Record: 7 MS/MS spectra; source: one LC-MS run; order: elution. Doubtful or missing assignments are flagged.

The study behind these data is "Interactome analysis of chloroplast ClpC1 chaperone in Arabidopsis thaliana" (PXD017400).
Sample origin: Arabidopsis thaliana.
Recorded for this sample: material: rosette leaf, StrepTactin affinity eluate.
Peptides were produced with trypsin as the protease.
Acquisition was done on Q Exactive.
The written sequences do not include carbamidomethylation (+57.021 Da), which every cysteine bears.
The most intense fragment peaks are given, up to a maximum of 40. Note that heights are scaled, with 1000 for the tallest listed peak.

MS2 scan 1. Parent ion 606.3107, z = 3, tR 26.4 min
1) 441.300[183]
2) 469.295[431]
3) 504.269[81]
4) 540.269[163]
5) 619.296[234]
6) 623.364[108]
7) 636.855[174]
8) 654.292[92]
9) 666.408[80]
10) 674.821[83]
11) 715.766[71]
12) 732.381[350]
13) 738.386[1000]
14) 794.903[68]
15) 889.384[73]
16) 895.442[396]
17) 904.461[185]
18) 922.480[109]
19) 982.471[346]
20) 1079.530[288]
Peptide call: RAQLPGDPSYIDEVEK (0.99)
Peak labels:
y4+ 504.269
y5+ 619.296
y6+ 732.381
y7+ 895.442
y8+ 982.471
y9+ 1079.530
y9++ 540.269
y12++ 674.821
b4+ 469.295
b6+ 623.364
b7+ 738.386
b9+ 922.480
b9-H2O+ 904.461

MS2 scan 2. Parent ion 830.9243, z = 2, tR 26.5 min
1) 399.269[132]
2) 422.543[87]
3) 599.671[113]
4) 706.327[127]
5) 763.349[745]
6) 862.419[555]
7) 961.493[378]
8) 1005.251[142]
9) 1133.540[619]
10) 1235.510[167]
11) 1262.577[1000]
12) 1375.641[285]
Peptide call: TAIIEGDVVGGTCVNR (0.90)
Peak labels:
y6+ 706.327
y7+ 763.349
y8+ 862.419
y9+ 961.493
y11+ 1133.540
y12+ 1262.577
y13+ 1375.641

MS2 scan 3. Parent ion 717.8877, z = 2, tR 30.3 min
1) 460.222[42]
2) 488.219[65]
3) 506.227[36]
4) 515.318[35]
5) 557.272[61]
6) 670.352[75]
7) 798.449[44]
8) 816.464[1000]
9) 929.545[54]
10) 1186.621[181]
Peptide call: TFGEAIPPQYAIK (0.60)
Peak labels:
y7+ 816.464
y8+ 929.545
b5+ 506.227
b5-H2O+ 488.219
int(PQYA) 460.222
int(PPQYA) 557.272
int(PPQYAI) 670.352

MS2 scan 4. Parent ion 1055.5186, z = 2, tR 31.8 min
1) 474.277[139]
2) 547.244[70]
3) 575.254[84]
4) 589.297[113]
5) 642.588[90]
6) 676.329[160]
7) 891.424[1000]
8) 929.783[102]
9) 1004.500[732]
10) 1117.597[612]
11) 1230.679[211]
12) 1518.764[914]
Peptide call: AAANTYCQLLLSQSDNNVK (0.90)
Peak labels:
y5+ 589.297
y6+ 676.329
y8+ 891.424
y9+ 1004.500
y10+ 1117.597
y11+ 1230.679
y13+ 1518.764
b6-NH3+ 575.254

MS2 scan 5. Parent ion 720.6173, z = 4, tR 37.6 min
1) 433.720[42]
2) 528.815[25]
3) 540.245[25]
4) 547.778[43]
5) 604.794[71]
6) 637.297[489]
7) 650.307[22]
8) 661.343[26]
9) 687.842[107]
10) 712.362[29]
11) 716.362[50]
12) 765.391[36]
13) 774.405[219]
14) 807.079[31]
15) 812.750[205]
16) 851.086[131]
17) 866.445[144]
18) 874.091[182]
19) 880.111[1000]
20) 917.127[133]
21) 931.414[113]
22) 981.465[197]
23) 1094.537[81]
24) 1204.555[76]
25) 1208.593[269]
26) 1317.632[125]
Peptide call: QGVEKMDGPPKFLMLNLNEIESSFR (0.60)
Peak labels:
y8+ 981.465
y9++ 547.778
y10+ 1208.593
y10++ 604.794
y11++ 661.343
y13-H2O++ 774.405
precursor-NH3++++ 716.362

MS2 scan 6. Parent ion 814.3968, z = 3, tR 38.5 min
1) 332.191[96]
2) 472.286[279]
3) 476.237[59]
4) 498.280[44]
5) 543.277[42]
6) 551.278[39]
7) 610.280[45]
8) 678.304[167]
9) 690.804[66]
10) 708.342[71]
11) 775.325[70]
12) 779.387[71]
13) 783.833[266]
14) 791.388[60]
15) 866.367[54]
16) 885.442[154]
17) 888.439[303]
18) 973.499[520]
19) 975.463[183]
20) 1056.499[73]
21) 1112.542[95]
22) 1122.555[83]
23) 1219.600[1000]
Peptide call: AFLASYYDKYPFSPLSDDVSR (0.90)
Peak labels:
y4+ 476.237
y6+ 678.304
y7+ 791.388
y8+ 888.439
y9+ 975.463
y10+ 1122.555
y11+ 1219.600
b3+ 332.191

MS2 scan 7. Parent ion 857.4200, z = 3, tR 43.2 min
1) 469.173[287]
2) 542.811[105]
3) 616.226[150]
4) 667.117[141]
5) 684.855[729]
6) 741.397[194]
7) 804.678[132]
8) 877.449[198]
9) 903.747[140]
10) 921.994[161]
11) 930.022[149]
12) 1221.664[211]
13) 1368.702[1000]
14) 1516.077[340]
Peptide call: [Gln->pyro-Glu]-QNADGFICSILPGISHPQVQYSR (0.60)
Peak labels:
y7+ 877.449
y12+ 1368.702
y12++ 684.855
y13++ 741.397
b5+ 469.173
b6+ 616.226